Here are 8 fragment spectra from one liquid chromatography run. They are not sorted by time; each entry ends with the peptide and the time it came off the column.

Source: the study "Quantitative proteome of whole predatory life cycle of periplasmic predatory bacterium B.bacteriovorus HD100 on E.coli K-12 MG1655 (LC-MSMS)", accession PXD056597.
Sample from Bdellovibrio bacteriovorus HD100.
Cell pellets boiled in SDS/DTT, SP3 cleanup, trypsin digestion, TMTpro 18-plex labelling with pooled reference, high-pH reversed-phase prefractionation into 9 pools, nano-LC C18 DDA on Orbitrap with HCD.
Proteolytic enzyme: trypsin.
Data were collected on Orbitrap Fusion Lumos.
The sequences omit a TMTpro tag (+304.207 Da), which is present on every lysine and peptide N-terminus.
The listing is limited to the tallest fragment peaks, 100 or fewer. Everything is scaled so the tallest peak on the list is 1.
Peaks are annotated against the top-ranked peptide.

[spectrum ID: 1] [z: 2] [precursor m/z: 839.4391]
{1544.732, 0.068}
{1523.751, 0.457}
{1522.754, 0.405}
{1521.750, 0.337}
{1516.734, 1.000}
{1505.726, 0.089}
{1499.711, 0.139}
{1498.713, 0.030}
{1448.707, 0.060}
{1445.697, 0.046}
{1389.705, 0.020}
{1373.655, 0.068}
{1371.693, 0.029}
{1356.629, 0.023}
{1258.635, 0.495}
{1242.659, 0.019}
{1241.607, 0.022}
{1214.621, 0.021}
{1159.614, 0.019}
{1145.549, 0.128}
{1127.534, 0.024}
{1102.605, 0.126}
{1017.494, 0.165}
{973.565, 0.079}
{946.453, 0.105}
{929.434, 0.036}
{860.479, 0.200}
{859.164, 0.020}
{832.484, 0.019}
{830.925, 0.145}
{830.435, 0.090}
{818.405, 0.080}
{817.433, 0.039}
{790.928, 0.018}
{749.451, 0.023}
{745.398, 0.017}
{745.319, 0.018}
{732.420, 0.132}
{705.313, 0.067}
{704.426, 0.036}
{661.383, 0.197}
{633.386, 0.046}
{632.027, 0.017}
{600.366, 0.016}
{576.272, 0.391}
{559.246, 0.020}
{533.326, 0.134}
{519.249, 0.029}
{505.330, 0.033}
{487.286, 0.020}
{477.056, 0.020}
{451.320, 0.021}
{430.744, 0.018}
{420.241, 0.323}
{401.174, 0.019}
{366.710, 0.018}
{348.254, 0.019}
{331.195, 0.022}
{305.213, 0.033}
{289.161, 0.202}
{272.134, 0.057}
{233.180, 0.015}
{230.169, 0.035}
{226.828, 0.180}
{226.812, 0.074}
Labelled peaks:
272.134,y2-NH3
289.161,y2
305.213,tag ion
401.174,y3-NH3
420.241,b1
505.330,a2
519.249,y4
533.326,b2
559.246,y5-NH3
576.272,y5
633.386,a3
661.383,b3
704.426,a4
705.313,y6
732.420,b4
818.405,y7
830.435,parent-H2O++
830.925,parent-NH3++
832.484,a5
860.479,b5
929.434,y8-NH3
946.453,y8
973.565,b6
1017.494,y9
1102.605,b7
1127.534,y10-H2O
1145.549,y10
1159.614,b8
1241.607,y11-NH3
1242.659,b9-H2O
1258.635,y11
1371.693,b10-H2O
1389.705,b10
Top hit: DLQAQLEGTENR
Certainty: near certain, 99%
tR = 53.5 min

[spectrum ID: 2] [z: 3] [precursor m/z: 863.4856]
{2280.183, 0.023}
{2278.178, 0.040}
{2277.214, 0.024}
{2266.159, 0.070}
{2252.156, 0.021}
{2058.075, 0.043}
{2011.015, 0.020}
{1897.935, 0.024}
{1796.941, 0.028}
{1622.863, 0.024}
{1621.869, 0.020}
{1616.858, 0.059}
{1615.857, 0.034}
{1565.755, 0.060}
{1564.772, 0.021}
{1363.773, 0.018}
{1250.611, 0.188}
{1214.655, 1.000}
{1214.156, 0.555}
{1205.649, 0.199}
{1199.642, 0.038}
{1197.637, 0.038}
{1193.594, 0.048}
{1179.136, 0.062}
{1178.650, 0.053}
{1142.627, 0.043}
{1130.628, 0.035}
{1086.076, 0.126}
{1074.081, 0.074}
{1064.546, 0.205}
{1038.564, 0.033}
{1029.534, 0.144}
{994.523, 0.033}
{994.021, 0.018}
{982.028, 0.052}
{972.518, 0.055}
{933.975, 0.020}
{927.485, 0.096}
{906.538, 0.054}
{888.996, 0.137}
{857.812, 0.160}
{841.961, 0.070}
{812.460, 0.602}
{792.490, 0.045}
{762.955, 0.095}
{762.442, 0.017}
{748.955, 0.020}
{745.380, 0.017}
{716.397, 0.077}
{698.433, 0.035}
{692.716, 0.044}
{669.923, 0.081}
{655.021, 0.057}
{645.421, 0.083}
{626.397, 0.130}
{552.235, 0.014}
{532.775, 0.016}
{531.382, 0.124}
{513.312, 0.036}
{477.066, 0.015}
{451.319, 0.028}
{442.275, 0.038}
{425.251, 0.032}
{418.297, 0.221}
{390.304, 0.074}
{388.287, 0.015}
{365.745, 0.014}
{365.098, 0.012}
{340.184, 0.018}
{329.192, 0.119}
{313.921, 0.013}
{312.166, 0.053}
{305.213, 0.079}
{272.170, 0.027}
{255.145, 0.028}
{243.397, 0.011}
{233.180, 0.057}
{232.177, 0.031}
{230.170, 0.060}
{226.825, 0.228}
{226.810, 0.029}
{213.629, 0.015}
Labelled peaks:
255.145,y2-NH3
272.170,y2
305.213,tag ion
312.166,y3-NH3
329.192,y3
390.304,a1
418.297,b1
425.251,y4-NH3
442.275,y4
513.312,y5
531.382,b2
532.775,y10++
626.397,y6
645.421,b3
669.923,b6++
698.433,b7++
762.955,b8++
792.490,b4
812.460,y8
841.961,y13++
857.812,parent-NH3+++
888.996,b10++
906.538,b5
927.485,y9
972.518,y15++
982.028,b12++
1029.534,y16++
1038.564,b13++
1064.546,y10
1074.081,b14++
1086.076,y17++
1130.628,b15++
1193.594,y11
1250.611,y12
1796.941,y14
2058.075,y16
Top hit: LINFNKGEHDGELAIGPR
Certainty: near certain, 99%
tR = 69.7 min

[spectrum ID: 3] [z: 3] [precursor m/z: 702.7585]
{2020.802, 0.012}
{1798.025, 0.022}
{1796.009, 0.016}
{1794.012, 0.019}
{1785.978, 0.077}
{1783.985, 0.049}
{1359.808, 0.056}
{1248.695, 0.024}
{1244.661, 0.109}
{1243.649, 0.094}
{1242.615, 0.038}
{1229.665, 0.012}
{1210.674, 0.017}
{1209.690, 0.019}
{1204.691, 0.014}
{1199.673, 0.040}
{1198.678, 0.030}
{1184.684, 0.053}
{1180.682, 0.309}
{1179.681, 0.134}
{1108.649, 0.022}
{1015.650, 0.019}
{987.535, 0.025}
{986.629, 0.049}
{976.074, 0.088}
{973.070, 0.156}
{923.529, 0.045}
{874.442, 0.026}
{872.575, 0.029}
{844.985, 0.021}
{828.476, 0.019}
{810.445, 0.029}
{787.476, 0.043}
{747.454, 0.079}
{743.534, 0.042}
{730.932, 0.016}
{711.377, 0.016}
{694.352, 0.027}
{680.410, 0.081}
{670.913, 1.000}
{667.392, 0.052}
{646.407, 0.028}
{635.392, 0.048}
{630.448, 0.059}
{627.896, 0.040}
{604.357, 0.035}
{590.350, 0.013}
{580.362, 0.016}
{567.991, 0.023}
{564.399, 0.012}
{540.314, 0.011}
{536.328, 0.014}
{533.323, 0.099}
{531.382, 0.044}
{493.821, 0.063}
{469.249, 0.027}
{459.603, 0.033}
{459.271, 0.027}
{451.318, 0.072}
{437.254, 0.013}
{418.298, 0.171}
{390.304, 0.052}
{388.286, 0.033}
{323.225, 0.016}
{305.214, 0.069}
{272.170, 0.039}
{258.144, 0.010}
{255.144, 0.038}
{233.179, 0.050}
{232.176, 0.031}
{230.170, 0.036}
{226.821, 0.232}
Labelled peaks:
305.214,tag ion
390.304,a1
418.298,b1
451.318,y1
533.323,b2
580.362,y2
646.407,b3
667.392,y3
680.410,y6++
730.932,y7++
747.454,b4
787.476,y8++
828.476,b9++
844.985,y9++
1359.808,y6
Top hit: LDLTPYKSEK
Certainty: near certain, 99%
Probably mixed in: LIVIEM[+15.9949]NPR/2 at m/z 702.91, with y2 272.170, b2 531.382, b3 630.448, b4 743.534, b5 872.575, y7 874.442
tR = 66.7 min

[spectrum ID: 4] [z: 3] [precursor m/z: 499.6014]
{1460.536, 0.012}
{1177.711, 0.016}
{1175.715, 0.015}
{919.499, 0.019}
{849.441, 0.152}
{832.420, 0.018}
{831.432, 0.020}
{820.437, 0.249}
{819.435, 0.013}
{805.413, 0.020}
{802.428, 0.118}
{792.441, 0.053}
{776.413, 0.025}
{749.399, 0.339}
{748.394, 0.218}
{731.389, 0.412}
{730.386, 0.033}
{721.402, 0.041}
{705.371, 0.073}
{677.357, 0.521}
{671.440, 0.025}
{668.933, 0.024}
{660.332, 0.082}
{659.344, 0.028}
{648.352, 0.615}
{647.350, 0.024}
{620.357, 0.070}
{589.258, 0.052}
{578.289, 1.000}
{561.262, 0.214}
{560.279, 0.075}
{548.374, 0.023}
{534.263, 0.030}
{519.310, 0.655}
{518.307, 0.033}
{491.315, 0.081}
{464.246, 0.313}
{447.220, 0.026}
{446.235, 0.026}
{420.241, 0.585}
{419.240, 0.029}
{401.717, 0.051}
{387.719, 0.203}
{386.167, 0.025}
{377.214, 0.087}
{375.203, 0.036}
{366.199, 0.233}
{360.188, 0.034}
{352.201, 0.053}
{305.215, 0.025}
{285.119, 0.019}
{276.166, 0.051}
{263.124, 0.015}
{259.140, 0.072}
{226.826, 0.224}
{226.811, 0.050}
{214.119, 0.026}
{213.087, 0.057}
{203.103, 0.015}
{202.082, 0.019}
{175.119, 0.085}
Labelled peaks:
175.119,y1
202.082,internal-NS
203.103,internal-TT
214.119,internal-VN
259.140,y2-NH3
276.166,y2
305.215,tag ion
360.188,y3-NH3
377.214,y3
420.241,b1
446.235,y4-H2O
447.220,y4-NH3
464.246,y4
491.315,a2
519.310,b2
560.279,y5-H2O
561.262,y5-NH3
578.289,y5
620.357,a3
648.352,b3
659.344,y6-H2O
660.332,y6-NH3
677.357,y6
721.402,a4
730.386,y7-H2O
731.389,b4-H2O
748.394,y7
749.399,b4
792.441,a5
802.428,b5-H2O
820.437,b5
831.432,y8-H2O
832.420,y8-NH3
849.441,y8
919.499,b6
Top hit: DVETAVNSTTR
Certainty: near certain, 99%
tR = 42.8 min

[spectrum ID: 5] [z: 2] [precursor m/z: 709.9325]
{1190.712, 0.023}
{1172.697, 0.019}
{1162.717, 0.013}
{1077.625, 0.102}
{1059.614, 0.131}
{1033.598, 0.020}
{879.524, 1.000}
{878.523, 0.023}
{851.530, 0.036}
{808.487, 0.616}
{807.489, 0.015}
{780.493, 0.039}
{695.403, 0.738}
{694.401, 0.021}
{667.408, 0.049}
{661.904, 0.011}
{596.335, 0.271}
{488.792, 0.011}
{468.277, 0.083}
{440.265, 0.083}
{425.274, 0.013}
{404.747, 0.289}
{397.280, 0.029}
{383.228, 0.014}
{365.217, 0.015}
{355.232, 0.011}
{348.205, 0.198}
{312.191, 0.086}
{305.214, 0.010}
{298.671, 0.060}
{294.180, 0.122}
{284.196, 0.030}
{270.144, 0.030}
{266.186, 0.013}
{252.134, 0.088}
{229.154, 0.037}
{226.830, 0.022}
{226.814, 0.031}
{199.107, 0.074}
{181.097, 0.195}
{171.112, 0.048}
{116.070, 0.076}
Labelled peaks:
116.070,y1
171.112,internal-PT-CO
181.097,internal-PT-H2O
199.107,internal-PT
229.154,y2
252.134,internal-APT-H2O
270.144,internal-APT
284.196,internal-VLA
294.180,internal-PTL-H2O
305.214,tag ion
312.191,internal-PTL
383.228,internal-LAPT
425.274,y4-H2O
468.277,b1
596.335,b2
667.408,a3
695.403,b3
780.493,a4
808.487,b4
851.530,a5
879.524,b5
1059.614,b7-H2O
1077.625,b7
1162.717,a8
1172.697,b8-H2O
1190.712,b8
Top hit: YQVLAPTLIP
Certainty: near certain, 99%
tR = 89.0 min

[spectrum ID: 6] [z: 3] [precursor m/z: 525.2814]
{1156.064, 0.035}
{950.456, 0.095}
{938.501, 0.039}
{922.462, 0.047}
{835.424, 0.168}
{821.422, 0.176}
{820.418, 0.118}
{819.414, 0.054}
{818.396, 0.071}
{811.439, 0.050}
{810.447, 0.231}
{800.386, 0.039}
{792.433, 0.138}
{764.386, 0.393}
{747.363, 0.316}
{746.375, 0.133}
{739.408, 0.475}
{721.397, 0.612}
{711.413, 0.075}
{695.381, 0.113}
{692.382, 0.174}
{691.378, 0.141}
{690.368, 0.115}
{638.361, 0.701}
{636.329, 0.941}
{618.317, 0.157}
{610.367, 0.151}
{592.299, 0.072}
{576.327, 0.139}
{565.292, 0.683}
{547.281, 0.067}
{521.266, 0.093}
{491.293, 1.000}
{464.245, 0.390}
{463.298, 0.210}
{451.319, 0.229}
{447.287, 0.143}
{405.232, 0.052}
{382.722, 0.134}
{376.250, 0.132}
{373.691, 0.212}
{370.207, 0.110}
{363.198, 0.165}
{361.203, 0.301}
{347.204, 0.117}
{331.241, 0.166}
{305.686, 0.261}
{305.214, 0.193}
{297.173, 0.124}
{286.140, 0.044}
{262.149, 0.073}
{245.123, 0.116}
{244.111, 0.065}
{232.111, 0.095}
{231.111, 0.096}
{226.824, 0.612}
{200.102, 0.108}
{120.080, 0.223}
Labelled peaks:
120.080,F immonium
200.102,internal-AQ
245.123,y2-NH3
262.149,y2
305.214,tag ion
363.198,y3
373.691,y7-H2O++
463.298,a1
464.245,y4
491.293,b1
547.281,y5-H2O
565.292,y5
610.367,a2
618.317,y6-H2O
636.329,y6
638.361,b2
711.413,a3
721.397,b3-H2O
739.408,b3
746.375,y7-H2O
747.363,y7-NH3
764.386,y7
792.433,b4-H2O
810.447,b4
818.396,y8-NH3
835.424,y8
938.501,b5
Top hit: WFTAQATTTSR
Certainty: near certain, 99%
tR = 63.8 min

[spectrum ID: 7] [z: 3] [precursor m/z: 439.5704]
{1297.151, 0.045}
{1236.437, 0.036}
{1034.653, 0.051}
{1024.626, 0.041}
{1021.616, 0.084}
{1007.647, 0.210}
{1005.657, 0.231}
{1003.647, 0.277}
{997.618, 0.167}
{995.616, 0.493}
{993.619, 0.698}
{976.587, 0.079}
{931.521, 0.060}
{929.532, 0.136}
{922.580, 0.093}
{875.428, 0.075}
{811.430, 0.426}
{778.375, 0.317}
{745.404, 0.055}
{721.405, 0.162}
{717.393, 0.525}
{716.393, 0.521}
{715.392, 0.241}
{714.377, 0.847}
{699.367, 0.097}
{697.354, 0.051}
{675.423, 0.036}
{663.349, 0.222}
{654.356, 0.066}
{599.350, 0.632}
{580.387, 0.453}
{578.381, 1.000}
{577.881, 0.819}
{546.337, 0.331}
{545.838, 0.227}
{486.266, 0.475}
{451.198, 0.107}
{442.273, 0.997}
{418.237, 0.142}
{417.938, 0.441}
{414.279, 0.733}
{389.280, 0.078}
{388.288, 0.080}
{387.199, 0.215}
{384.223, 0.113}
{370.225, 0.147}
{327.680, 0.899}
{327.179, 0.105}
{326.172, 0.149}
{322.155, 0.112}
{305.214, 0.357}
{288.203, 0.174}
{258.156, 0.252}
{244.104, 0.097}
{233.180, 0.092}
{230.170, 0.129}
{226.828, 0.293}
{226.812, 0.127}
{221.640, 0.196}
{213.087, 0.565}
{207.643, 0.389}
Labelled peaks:
221.640,b1++
258.156,y2-CH4SO
305.214,tag ion
322.155,y2
326.172,internal-PDI
327.680,b3++
384.223,b4++
387.199,y3-CH4SO
414.279,a1
418.237,parent-CH4SO+++
442.273,b1
451.198,y3
486.266,y4-CH4SO
599.350,y5-CH4SO
654.356,b3
663.349,y5
714.377,y6-CH4SO
778.375,y6
811.430,y7-CH4SO
875.428,y7
Top hit: HPDIVEM[+15.9949]R
Certainty: near certain, 99%
tR = 34.5 min

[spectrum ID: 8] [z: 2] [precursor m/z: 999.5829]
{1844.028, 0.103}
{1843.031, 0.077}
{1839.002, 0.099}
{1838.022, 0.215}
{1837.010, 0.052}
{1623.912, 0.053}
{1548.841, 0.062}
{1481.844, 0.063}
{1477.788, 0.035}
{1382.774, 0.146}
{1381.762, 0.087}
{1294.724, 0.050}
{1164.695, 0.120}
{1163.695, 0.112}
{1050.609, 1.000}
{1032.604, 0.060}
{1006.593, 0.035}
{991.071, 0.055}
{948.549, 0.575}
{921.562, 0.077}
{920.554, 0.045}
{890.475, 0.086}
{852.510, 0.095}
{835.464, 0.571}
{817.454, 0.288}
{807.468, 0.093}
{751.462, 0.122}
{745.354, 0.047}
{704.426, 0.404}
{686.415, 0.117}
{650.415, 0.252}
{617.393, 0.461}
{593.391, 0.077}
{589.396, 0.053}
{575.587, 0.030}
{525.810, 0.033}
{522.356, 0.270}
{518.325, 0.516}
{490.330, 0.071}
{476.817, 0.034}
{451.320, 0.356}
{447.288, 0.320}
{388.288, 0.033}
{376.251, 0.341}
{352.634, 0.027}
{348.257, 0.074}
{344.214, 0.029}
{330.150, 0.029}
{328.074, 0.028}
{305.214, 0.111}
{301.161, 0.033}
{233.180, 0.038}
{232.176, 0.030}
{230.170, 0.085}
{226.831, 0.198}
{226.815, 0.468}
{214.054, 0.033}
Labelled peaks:
305.214,tag ion
348.257,a1
376.251,b1
447.288,b2
451.320,y1
490.330,a3
518.325,b3
522.356,y2
525.810,y8++
589.396,a4
593.391,y3
617.393,b4
650.415,y4
686.415,b5-H2O
704.426,b5
751.462,y5
807.468,a6
817.454,b6-H2O
835.464,b6
852.510,y6
920.554,a7
948.549,b7
991.071,parent-NH3++
1032.604,y8-H2O
1050.609,y8
1163.695,y9
1164.695,y9 isotope
1294.724,y10
1381.762,y11
Top hit: AAAVSMIPTTTGAAK
Certainty: near certain, 99%
tR = 66.8 min